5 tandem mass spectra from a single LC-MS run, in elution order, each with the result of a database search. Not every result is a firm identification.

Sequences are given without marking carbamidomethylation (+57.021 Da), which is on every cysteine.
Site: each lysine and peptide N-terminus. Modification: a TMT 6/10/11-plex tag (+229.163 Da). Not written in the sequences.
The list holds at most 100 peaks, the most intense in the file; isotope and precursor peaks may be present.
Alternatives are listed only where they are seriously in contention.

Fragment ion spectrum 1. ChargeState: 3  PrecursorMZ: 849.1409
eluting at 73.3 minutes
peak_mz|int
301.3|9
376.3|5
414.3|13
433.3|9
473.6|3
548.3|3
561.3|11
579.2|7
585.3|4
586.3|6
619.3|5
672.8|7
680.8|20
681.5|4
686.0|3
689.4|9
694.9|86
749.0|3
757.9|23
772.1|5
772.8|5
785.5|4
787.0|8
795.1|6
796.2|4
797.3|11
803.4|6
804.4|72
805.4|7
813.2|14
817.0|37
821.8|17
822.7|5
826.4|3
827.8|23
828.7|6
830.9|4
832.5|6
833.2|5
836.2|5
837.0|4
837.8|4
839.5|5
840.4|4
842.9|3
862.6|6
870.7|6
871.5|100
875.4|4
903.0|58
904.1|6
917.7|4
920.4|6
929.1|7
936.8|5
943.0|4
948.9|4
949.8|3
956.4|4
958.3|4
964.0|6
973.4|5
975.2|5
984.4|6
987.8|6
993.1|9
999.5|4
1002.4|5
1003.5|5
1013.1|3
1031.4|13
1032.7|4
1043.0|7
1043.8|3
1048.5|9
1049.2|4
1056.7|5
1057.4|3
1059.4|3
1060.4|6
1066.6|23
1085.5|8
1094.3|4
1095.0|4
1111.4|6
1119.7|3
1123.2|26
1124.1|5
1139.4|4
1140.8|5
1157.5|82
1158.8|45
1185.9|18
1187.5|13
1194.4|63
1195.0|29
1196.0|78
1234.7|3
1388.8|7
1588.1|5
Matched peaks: b1 301.3, y1 376.3, b2 414.3, y2 433.3, b3 561.3, y3 619.3, b4 689.4, b8²⁺ 694.9, y9²⁺ 757.9, b10²⁺ 787.0, b5 804.4, b5 isotope 805.4, y10-H2O²⁺ 813.2, y10²⁺ 821.8, y11²⁺ 871.5, y12²⁺ 929.1, y6-NH3 956.4, b13²⁺ 964.0, y6 973.4, y13²⁺ 993.1, b7 1031.4, b14-NH3²⁺ or b14-H2O²⁺ 1048.5, y7 1060.4, y14²⁺ 1066.6, b15²⁺ 1085.5, y15²⁺ 1123.2, y8 1157.5, b8 1388.8
Peptide call: ALFQDVQKPSQD[-18.0106]EWGK
P(correct): 55%
Other candidates: ALFQDVQKPSQDE[-18.0106]WGK (confidence 35%)

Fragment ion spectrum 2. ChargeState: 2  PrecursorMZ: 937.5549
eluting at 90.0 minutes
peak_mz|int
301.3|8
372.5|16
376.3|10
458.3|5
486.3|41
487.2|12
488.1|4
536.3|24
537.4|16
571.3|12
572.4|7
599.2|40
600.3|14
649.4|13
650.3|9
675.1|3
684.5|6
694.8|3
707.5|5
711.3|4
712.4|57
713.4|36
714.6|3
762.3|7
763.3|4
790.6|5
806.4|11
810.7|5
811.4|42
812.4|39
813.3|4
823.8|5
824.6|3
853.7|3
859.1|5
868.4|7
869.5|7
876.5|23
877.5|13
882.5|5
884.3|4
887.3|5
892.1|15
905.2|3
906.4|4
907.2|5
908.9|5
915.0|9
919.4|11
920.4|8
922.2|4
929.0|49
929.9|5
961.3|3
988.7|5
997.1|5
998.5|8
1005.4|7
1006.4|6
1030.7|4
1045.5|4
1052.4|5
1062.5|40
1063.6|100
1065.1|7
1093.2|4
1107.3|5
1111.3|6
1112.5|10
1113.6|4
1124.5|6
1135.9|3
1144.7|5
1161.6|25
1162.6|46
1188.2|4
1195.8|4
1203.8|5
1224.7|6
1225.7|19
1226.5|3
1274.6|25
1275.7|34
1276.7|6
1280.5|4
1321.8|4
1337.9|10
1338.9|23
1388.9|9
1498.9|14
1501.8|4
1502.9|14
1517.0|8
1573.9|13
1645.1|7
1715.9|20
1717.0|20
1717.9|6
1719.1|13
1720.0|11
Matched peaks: b1 301.3, y1 376.3, a3 458.3, b3 486.3, b3 isotope 487.2, y2 536.3, a4 571.3, b4 599.2, b4 isotope 600.3, y3 649.4, a5 684.5, b5 712.4, b6 811.4, b7 868.4, precursor-H2O²⁺ 929.0, y7-H2O 1045.5, y7 1063.6, b9 1112.5, b9 isotope 1113.6, y8-H2O 1144.7, y8 1162.6, b10 1225.7, b10 isotope 1226.5, y9 1275.7, y9 isotope 1276.7, b11-NH3 1321.8, b11 1338.9, y10 1388.9, b12 1498.9, y11 1502.9, y12 1573.9
Peptide call: AANILVGEN[+0.9840]LICK
P(correct): 85%
Monoisotopic mass: 1873.0749 Da; Protein match: Tyrosine-protein kinase Yes (Yes1, Q04736); Species: Mus musculus

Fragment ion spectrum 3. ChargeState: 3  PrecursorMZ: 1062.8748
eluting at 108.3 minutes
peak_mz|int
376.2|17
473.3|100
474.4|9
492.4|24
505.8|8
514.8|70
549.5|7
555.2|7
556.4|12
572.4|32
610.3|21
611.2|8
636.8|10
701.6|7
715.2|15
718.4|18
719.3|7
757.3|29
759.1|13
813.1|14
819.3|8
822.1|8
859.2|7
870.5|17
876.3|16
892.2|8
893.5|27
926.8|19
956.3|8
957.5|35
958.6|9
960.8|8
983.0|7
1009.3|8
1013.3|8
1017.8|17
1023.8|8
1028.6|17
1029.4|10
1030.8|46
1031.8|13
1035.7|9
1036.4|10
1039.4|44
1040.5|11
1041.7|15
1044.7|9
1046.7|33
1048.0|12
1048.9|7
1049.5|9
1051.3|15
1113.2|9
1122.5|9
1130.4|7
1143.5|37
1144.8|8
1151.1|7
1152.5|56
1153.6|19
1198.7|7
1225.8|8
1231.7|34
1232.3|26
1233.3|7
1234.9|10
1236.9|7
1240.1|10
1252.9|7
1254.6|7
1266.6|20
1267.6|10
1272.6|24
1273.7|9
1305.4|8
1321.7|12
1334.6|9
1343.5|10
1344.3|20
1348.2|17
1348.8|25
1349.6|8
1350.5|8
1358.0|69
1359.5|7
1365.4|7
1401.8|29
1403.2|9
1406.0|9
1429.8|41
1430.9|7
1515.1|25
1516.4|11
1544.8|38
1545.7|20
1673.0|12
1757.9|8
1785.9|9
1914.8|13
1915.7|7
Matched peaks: y1 376.2, y2 473.3, y2 isotope 474.4, b2 492.4, y7²⁺ 514.8, y8²⁺ 572.4, y3 610.3, y3 isotope 611.2, y9²⁺ 636.8, y10²⁺ 701.6, b4 718.4, b4 isotope 719.3, y4 757.3, b5 819.3, y12²⁺ 822.1, y5 870.5, b6 876.3, b13²⁺ 893.5, y6 957.5, y6 isotope 958.6, y14²⁺ 960.8, y15²⁺ 1017.8, y7 1028.6, y7 isotope 1029.4, b7 1039.4, b7 isotope 1040.5, y8 1143.5, b8 1152.5, b8 isotope 1153.6, y19²⁺ 1234.9, y9-H2O 1254.6, b9 1266.6, b9 isotope 1267.6, y9 1272.6, y9 isotope 1273.7, y21²⁺ 1348.2, b21²⁺ 1358.0, b22²⁺ 1406.0, y22²⁺ or b10 1429.8, b11 1544.8, b11 isotope 1545.7, y13 1757.9, b13 1785.9, b14 1914.8, b14 isotope 1915.7
Peptide call: VYPETGYINYDQLEEN[+0.9840]ASLFHPK
P(correct): 99%
Monoisotopic mass: 3185.5963 Da; Protein match: Serine hydroxymethyltransferase, cytosolic (Shmt1, P50431); Species: Mus musculus

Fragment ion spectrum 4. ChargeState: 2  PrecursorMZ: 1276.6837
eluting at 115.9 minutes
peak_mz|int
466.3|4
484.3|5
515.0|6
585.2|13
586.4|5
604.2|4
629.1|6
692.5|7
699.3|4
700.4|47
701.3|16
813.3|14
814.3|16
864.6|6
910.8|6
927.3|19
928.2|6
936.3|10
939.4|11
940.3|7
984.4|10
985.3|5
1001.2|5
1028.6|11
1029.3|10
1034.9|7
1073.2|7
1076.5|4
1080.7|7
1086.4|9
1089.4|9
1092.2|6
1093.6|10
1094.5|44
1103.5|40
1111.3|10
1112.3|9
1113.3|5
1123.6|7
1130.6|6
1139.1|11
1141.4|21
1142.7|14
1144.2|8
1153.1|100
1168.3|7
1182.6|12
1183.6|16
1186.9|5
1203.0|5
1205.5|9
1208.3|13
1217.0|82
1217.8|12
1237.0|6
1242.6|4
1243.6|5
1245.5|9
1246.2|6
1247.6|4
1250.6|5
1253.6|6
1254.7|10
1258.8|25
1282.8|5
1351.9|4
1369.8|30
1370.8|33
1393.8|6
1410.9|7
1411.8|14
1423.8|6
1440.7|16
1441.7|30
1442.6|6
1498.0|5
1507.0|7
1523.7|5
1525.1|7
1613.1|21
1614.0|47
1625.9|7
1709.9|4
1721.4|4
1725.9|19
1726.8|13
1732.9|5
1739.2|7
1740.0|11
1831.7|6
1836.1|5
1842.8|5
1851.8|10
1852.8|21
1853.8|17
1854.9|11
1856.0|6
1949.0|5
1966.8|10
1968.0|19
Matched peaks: y4-H2O 466.3, y4 484.3, y5 or b3 585.2, b4 700.4, b4 isotope 701.3, b5 813.3, b6 927.3, b6 isotope 928.2, y18²⁺ 984.4, b7 1028.6, b18-H2O²⁺ or y10-H2O 1094.5, b18²⁺ 1103.5, b8-H2O 1123.6, b8 1141.4, b19²⁺ 1153.1, y11 1183.6, b20²⁺ 1217.0, a9 1242.6, b9-NH3 1253.6, y12 1282.8, b10 1369.8, y13-H2O 1393.8, y13 1411.8, b11-NH3 1423.8, b11 1440.7, b12 1498.0, y15 1625.9, b14 1725.9, b14 isotope 1726.8, y16 1740.0, y17 1852.8, y17 isotope 1853.8, y18 or b16 1968.0
Peptide call: NLQDINTLEVAGDIQ[+0.9840]LTHVQT
P(correct): 40%
Other candidates: NLQDINTLEVAGDIQLTHVQT isolated at M+1 (confidence 35%); NLQDINTLEVAGDIQLTHVQ[+0.9840]T (confidence 15%)
Protein match: Galectin-9 (Lgals9, O08573); Species: Mus musculus

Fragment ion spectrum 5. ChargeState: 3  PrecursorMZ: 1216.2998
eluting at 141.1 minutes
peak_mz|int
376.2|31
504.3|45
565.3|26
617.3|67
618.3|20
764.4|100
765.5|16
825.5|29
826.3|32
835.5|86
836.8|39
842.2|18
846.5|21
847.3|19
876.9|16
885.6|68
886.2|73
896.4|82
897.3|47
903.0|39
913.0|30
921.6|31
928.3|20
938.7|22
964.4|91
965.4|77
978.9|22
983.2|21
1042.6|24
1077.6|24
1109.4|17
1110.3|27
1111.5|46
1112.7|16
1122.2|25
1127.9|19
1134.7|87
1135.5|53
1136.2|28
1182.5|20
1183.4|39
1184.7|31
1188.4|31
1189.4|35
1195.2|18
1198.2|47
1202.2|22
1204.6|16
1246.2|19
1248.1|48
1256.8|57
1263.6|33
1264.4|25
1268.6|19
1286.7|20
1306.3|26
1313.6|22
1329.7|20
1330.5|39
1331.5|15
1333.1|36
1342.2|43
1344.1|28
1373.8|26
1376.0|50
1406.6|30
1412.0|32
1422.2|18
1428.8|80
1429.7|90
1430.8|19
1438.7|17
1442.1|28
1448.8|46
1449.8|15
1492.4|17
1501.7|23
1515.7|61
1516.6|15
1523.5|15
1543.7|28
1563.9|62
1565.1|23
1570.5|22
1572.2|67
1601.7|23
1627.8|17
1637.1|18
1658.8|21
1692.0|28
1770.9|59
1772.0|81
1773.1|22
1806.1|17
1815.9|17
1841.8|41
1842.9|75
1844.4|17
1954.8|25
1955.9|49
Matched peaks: y1 376.2, y2 504.3, b3 565.3, y3 617.3, y3 isotope 618.3, y4 764.4, y4 isotope 765.5, b5 825.5, y5 835.5, y13²⁺ 846.5, b14²⁺ 886.2, b6 896.4, b6 isotope 897.3, y14²⁺ 903.0, b15-H2O²⁺ 913.0, y15²⁺ 938.7, y6 964.4, b16²⁺ 978.9, b17²⁺ 1042.6, y7 1077.6, y18²⁺ 1110.3, b8 1111.5, b8 isotope 1112.7, y8 1134.7, y8 isotope 1135.5, b9 1182.5, b21-H2O²⁺ 1248.1, y9 1263.6, y21²⁺ 1268.6, b10 1329.7, y22²⁺ or b23-H2O²⁺ 1333.1, b23²⁺ 1342.2, y10-H2O 1373.8, y23²⁺ 1376.0, b24²⁺ 1406.6, y24²⁺ 1412.0, b11 1428.8, b11 isotope 1429.7, b25²⁺ 1442.1, y11 1448.8, y11 isotope 1449.8, b26²⁺ 1515.7, b12 1543.7, y12 1563.9, y12 isotope 1565.1, b27²⁺ 1572.2, b13 or y28²⁺ 1658.8, y13 1692.0, b14 1772.0, b14 isotope 1773.1, b15 1842.9, b16 1955.9
Peptide call: TAYFLASQAM[+15.9949]VDN[+0.9840]LALQDGQEGIEAFIQK
P(correct): 85%
Monoisotopic mass: 3645.8642 Da; Protein match: Enoyl-CoA hydratase domain-containing protein 3, mitochondrial (Echdc3, Q9D7J9); Species: Mus musculus

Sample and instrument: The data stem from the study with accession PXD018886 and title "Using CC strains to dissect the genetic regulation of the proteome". The material is from Mus musculus. Sample conditions: material: liver; strain: Collaborative Cross inbred strains (mixed); mixed: 10 Collaborative Cross mice of both sexes plus pooled reference channel. enzyme=trypsin. The peptide ions were fragmented by CID; the mass spectrometer was Orbitrap Fusion Lumos. The fragment scans are low resolution (about ±0.5 m/z).